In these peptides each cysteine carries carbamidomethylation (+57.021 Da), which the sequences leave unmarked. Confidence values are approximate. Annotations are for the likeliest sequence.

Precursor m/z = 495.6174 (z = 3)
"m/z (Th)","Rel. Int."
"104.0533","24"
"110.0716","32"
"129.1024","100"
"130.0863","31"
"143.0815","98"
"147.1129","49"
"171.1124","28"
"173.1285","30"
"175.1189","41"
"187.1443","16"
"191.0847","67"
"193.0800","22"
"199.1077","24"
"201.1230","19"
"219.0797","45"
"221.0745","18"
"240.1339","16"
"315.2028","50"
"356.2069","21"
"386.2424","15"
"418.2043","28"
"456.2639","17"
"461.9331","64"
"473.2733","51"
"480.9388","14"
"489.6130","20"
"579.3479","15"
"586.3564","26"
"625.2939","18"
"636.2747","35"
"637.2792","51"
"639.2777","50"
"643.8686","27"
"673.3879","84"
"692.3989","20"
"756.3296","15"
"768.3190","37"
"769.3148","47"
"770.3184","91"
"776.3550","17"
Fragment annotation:
m/z 147.11: y1
m/z 315.20: y3
m/z 386.24: y4
m/z 473.27: y5
m/z 586.36: y6
m/z 673.39: y7
m/z 579.35: y11^2
m/z 643.87: y12^2
m/z 692.40: y13^2
m/z 461.93: y13^3
m/z 199.11: b2
m/z 129.10: y1-H2O
m/z 130.09: y1-NH3
m/z 201.12: y2-NH3
m/z 171.11: a2
m/z 489.61: precursor-H2O^3
m/z 240.13: int. APA
ID: TPEKDKISLSAPAK (confidence 0.99)
PTMs: none
Formula: C65H113N17O22
Monoisotopic mass: 1483.8246 Da
Intensity explained: 43%
Order not fixed by the main ion series: K4-I7, P12-A13

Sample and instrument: Species of origin: Homo sapiens. Sample details: strain: HEK293T; material: cells. Proteins were digested with trypsin. Fragmentation was carried out by HCD.